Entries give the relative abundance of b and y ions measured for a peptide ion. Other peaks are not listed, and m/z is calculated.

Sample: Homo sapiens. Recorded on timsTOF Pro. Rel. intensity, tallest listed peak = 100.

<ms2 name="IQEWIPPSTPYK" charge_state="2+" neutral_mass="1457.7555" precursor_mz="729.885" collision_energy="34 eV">
<MZ>371.193 407.229 557.272 670.356 692.361 789.414 902.498 1088.578 1217.620</MZ>
<I>100.0 64.2 57.2 45.7 39.3 76.3 37.6 29.5 35.3</I>
<ann>"b3" "y3" "b4" "b5" "y6" "y7" "y8" "y9" "y10"</ann>
</ms2>

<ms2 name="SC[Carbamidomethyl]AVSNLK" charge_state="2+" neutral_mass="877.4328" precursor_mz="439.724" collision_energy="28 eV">
<MZ>248.070 260.197 319.107 461.272 560.340 631.377 791.408</MZ>
<I>38.2 33.4 24.6 26.5 86.8 100.0 13.2</I>
<ann>"b2" "y2" "b3" "y4" "y5" "y6" "y7"</ann>
</ms2>

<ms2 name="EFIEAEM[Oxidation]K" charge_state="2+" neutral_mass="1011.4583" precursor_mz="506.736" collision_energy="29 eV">
<MZ>277.118 294.148 423.191 494.228 590.282 623.271 736.355</MZ>
<I>38.7 58.7 51.3 91.3 36.9 100.0 43.1</I>
<ann>"b2" "y2" "y3" "y4" "b5" "y5" "y6"</ann>
</ms2>

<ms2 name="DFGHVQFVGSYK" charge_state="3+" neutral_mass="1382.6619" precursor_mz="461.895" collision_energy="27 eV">
<MZ>310.176 397.208 454.230 457.183 553.298 556.251 561.291 634.825 684.310 700.366 828.425 831.378 927.493</MZ>
<I>53.4 37.6 91.0 52.6 44.4 71.4 94.7 69.9 100.0 67.7 57.1 57.9 54.9</I>
<ann>"y2" "y3" "y4" "b4" "y5" "b5" "y10²⁺" "y11²⁺" "b6" "y6" "y7" "b7" "y8"</ann>
</ms2>

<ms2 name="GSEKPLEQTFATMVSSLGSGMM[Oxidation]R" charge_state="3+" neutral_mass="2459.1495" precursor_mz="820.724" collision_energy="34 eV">
<MZ>485.746 597.248 645.322 654.270 760.377 767.354 854.386 941.418 1040.486 1070.008 1171.527 1272.574</MZ>
<I>48.9 36.1 37.2 50.5 100.0 37.8 30.0 28.9 5.6 55.0 48.9 26.1</I>
<ann>"b9²⁺" "y5" "b12²⁺" "y6" "b14²⁺" "y7" "y8" "y9" "y10" "b21²⁺" "y11" "y12"</ann>
</ms2>

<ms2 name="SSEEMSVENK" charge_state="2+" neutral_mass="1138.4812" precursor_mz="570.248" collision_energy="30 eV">
<MZ>261.156 390.198 433.157 489.267 576.299 651.229 707.339 836.382 965.424 1052.456</MZ>
<I>58.3 100.0 39.6 73.4 55.4 28.8 63.3 70.5 61.1 34.5</I>
<ann>"y2" "y3" "b4" "y4" "y5" "b6" "y6" "y7" "y8" "y9"</ann>
</ms2>